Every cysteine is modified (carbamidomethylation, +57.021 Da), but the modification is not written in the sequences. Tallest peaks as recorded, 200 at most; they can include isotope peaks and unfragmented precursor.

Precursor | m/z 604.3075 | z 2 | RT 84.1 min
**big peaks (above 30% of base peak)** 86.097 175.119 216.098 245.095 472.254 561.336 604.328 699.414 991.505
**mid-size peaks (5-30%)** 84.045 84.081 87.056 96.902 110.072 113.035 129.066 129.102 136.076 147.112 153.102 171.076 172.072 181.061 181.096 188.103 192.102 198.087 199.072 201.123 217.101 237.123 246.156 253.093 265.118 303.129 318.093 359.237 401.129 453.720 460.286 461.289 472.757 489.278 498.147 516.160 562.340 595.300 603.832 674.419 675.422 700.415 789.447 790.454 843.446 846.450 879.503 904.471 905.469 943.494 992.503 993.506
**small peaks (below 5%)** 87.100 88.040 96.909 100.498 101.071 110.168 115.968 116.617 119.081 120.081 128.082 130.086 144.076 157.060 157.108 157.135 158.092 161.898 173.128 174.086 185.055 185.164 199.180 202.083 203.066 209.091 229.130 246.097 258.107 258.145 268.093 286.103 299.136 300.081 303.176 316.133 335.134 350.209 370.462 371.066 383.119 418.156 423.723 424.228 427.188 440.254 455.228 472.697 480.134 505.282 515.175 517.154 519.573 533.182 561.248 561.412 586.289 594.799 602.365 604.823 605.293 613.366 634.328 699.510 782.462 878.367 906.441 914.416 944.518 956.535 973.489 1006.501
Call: YTPM[Oxidation]PLSVQR
Confidence in the match: probable, 90%
PTMs: oxidation on M4; Formula: C53H86N14O16S; Calculated monoisotopic mass: 1206.6067 Da; Neutral mass: 1206.600 Da; Residues whose order the peaks leave open: Y1-T2, S7-V8
Interpreted peaks:
* 175.12 = y1+ +R
* 303.18 = y2+ +Q
* 489.28 = y4+ +SV
* 602.37 = y5+ +L
* 699.41 = y6+ +P
* 350.21 = y6++
* 846.45 = y7+ +M[Oxidation]
* 423.72 = y7++
* 943.49 = y8+ +P
* 472.25 = y8++
* 265.12 = b2+ +YT
* 157.11 = y1-H2O+
* 158.09 = y1-NH3+
* 879.50 = y8-CH4SO+
* 440.25 = y8-CH4SO++
* 237.12 = a2+
* 595.30 = precursor-H2O++
* 455.23 = int. PM[Oxidation]PL
* 84.05 = imm Q-NH3
* 86.10 = imm L/I
* 101.07 = imm Q
* 136.08 = imm Y
* 87.10 = imm L/I 13C
* 424.23 = y7++ 13C
* 472.76 = y8++ 13C
* 700.42 = y6+ 13C

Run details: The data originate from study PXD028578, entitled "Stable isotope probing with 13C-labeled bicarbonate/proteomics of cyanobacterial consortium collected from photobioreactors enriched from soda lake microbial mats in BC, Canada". Recorded for this sample: organism: cyanobacterial consortium (Candidatus Phormidium alkaliphilum with heterotrophic bacteria); material: cell pellet; treatment: 13C-bicarbonate (2% 13C); setting: stirred photobioreactor, 16:8 h light:dark. Peptides were produced with trypsin as the protease. Mass spectrometer: Q Exactive. Fragmentation method: HCD.